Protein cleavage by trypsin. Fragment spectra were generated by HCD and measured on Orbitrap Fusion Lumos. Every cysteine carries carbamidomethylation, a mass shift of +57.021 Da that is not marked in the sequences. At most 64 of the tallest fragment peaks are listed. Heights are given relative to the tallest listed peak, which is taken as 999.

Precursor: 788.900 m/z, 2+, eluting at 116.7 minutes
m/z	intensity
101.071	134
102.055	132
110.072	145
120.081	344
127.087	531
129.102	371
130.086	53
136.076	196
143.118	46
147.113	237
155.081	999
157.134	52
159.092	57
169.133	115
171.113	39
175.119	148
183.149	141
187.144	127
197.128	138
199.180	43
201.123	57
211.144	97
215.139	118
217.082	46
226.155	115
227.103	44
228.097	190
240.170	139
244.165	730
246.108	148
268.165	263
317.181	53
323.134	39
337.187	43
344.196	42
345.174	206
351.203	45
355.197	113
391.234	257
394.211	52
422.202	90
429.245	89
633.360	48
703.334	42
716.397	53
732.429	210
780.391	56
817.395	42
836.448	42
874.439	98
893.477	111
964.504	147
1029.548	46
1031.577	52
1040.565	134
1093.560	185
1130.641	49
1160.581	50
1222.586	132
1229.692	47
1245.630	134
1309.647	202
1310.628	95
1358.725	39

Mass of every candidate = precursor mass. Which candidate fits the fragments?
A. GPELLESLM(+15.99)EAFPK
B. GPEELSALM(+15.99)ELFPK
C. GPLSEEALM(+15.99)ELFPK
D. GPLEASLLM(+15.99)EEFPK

The answer is GPLSEEALM(+15.99)ELFPK, option C.

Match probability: 0.99
Peak labels:
mz,ion
102.055,Imm-E
120.081,Imm-F
127.087,a(2)
129.102,y(1)-H2O
130.086,y(1)-NH3
147.113,y(1)
155.081,b(2)
183.149,PL-CO internal
201.123,LS internal
211.144,PL internal
217.082,SE internal
226.155,y(2)-H2O
240.170,a(3)
244.165,y(2)
268.165,b(3)
337.187,b(4)-H2O
355.197,b(4)
391.234,y(3)
633.360,y(5)
716.397,y(6)-CH4SO
780.391,y(6)
893.477,y(7)
964.504,y(8)
1093.560,y(9)
1245.630,y(11)-CH4SO
1309.647,y(11)
1358.725,y(12)-CH4SO
Apparently also in the isolation window: SSAVVVDAIPVFLEK, charge 2, m/z 787.44; its peaks: b(3) 246.108, b(4) 345.174, y(6) 732.429, y(9) 1031.577, y(10) 1130.641